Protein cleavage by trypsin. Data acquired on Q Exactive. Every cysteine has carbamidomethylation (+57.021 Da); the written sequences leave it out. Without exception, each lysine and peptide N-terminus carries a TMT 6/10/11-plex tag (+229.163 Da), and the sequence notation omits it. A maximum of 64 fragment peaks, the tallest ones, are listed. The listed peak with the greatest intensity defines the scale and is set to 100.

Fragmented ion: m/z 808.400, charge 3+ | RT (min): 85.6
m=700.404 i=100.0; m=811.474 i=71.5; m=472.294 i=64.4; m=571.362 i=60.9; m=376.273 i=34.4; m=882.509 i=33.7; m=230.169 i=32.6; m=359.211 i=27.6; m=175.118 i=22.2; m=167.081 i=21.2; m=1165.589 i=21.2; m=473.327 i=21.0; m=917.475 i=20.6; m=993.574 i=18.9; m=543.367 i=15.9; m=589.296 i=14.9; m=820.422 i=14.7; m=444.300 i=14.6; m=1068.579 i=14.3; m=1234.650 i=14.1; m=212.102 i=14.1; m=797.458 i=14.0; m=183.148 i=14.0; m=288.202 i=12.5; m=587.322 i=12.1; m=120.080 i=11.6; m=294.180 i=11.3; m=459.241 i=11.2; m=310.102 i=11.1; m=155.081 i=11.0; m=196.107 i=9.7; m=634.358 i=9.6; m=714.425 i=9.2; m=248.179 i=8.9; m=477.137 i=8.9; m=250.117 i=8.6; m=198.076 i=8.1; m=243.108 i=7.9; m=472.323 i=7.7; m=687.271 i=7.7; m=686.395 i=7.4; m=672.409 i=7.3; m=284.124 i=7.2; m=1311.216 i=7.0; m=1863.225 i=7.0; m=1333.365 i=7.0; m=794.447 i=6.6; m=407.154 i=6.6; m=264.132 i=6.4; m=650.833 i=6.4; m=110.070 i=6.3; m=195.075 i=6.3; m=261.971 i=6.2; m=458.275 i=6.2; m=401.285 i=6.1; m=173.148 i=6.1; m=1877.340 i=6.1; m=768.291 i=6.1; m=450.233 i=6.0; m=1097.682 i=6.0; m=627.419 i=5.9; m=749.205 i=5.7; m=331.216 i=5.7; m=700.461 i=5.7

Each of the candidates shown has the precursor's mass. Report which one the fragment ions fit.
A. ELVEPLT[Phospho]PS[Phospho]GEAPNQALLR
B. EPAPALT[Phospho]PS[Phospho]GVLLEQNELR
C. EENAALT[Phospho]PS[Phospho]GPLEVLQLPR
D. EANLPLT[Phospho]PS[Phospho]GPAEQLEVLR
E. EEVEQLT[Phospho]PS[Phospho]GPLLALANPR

A fits best. Matched fragment ions of the b and y series: 13 for A, 3 for B, 2 for C, 3 for D and 3 for E.

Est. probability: 0.99
Fragment assignments: b4+ at 700.40 | y7+ at 811.47 | b2+ at 472.29 | b3+ at 571.36 | y8+ at 882.51 | intact tag at 230.17 | b1+ at 359.21 | y1+ at 175.12 | b7-H3PO4+ at 993.57 | a3+ at 543.37 | a2+ at 444.30 | y10+ at 1068.58 | y12-H3PO4+ at 1234.65 | int PN at 212.10 | b5+ at 797.46 | y2+ at 288.20 | y6+ at 714.43 | int NQ at 243.11 | y4+ at 472.32 | a4+ at 672.41 | y7-NH3+ at 794.45 | y3+ at 401.29 | a1+ at 331.22